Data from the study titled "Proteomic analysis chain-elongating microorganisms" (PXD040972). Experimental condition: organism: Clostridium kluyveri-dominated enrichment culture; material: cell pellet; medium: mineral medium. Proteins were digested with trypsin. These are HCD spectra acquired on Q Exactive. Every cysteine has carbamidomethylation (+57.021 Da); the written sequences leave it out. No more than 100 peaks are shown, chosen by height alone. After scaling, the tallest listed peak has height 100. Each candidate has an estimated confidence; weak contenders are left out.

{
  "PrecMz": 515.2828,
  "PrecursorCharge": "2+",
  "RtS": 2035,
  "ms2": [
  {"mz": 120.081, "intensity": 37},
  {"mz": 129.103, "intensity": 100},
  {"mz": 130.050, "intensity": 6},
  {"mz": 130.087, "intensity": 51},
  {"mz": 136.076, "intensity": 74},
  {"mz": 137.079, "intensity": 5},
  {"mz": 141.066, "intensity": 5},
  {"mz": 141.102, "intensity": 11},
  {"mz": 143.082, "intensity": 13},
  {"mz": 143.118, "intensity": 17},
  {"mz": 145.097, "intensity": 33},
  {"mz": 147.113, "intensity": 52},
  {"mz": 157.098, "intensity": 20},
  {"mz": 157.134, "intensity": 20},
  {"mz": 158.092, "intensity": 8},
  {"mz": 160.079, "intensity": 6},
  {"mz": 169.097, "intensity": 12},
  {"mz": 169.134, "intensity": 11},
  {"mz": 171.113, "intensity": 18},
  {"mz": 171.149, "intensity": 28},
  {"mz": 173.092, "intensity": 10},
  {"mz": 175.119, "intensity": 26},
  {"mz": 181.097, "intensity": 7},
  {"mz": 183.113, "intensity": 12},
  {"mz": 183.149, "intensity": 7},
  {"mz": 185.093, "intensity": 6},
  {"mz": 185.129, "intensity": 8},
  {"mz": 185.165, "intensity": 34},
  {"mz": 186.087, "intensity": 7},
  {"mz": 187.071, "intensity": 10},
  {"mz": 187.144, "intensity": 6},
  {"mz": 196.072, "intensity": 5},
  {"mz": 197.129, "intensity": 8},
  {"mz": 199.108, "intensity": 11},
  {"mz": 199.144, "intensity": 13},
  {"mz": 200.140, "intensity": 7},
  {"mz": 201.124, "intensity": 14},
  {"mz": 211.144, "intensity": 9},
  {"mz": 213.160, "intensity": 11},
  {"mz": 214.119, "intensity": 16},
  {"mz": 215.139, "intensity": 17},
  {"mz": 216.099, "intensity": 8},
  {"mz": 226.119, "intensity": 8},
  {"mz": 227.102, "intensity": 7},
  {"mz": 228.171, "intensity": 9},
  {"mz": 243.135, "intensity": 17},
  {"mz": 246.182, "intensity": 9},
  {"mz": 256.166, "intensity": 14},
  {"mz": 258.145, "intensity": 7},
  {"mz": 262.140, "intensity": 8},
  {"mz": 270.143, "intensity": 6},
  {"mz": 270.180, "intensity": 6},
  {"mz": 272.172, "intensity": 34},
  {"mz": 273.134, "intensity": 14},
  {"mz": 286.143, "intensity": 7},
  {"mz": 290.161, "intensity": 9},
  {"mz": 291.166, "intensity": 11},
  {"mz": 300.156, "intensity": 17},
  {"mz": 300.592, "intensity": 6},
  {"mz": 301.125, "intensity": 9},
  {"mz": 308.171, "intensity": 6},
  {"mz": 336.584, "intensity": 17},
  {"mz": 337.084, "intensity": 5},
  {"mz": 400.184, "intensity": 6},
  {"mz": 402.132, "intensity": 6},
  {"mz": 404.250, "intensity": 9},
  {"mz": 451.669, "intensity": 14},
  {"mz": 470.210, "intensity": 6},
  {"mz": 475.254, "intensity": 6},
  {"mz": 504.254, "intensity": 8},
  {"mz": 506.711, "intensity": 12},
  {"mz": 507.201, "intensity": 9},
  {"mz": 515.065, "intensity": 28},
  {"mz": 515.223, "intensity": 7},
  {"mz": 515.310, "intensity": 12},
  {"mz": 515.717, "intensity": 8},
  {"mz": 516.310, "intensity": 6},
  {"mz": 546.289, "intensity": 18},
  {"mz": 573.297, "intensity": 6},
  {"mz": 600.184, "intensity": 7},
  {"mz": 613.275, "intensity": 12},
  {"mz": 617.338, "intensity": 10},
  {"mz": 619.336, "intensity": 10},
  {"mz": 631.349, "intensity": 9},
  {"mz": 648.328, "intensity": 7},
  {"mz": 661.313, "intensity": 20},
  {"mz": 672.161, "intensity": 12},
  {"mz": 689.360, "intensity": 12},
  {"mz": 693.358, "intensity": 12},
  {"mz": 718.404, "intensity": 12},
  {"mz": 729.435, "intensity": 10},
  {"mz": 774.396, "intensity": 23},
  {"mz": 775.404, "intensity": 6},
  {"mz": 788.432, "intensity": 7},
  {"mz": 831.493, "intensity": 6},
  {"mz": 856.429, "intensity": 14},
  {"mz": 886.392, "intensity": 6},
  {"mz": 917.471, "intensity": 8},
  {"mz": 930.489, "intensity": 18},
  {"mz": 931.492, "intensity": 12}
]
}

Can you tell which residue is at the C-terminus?
Lysine [K].

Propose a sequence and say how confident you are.
VGVIDANVDK
Est. probability: 0.99

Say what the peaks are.
129.103: a2, 147.113: y1, 130.087: y1-NH3, 774.396: y7, 157.098: b2, 661.313: y6, 546.289: y5, 930.489: y9, 300.156: int. IDA, 856.429: y8-NH3, 256.166: b3, 931.492: y9 iso1, 228.171: a3, 262.140: y2, 400.184: int. DANV, 475.254: y4, 270.180: int. GVI, 775.404: y7 iso1

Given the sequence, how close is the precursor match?
Theoretical m/z 515.2824; mass error +0.8 ppm.